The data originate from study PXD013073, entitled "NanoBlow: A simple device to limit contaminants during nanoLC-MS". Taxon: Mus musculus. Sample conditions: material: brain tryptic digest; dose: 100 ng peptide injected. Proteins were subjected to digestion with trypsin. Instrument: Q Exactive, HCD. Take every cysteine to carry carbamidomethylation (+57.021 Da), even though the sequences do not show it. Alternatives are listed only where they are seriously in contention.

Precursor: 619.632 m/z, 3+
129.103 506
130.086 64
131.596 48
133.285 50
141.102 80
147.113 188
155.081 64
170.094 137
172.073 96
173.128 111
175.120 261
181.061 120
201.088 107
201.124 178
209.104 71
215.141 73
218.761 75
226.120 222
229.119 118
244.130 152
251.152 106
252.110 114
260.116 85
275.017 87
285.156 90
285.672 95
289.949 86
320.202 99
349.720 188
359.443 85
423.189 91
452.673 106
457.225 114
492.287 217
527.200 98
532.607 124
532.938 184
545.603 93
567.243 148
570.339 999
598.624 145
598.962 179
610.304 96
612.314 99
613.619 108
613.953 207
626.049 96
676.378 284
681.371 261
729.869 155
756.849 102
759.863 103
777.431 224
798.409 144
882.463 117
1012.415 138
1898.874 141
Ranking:
* NM[+15.9949]HQMTDGLDKPGQIR: fairly confident, 90%
Modified residues: oxidation on M2 | Molecular formula: C75H125N25O26S2 | Calculated mass: 1855.8669 Da | Matched intensity: 31% | Backbone bonds with an ion: 7 of 15 | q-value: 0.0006 | Neutral mass: 1855.874 Da | Order not shown by the fragments: N1-M2, M5-D7, G8-D10, P12-I15
Identified fragments: 570.34 [y5] | 175.12 [y1] | 492.29 [y9^2] | 613.95 [parent-17^3] | 349.72 [y6^2] | 532.94 [y14^3 13C] | 729.87 [y13^2] | 798.41 [y14^2] | 532.61 [y14^3] | 527.20 [b4] | 285.67 [y5^2]